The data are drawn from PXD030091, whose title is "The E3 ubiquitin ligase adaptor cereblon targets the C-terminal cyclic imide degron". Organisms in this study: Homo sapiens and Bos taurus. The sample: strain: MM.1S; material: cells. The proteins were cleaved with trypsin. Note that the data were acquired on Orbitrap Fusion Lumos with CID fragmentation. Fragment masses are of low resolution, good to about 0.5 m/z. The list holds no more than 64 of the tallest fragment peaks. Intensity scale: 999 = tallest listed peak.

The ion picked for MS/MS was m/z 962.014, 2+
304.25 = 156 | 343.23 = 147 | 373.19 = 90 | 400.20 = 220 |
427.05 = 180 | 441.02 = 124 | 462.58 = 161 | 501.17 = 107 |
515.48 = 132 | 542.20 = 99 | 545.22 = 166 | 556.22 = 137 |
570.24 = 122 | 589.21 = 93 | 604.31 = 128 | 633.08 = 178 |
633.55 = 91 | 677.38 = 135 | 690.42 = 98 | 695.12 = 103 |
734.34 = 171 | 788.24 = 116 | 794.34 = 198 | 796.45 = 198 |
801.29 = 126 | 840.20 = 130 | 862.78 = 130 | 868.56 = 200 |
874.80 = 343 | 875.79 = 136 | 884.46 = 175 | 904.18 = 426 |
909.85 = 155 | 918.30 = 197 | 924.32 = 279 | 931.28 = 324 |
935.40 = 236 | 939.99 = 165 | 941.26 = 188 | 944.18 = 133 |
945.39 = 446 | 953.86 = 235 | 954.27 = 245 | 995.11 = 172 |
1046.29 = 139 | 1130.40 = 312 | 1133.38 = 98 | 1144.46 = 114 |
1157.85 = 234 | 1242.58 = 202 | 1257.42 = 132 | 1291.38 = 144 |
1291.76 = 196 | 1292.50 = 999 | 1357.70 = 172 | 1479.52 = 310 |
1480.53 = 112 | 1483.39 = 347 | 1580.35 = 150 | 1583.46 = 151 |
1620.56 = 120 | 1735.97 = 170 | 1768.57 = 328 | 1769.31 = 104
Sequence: [TMT6plex]-LTTSPAQNAQQLHER
Confidence in the match: 65%
Measured neutral mass: 1922.013 Da
What each peak is: 304.25 (y2), 441.02 (y3), 1291.76 (y11), 1479.52 (y13), 343.23 (b1), 545.22 (b3), 874.80 (b14++), 604.31 (a4), 1480.53 (y13 M+1)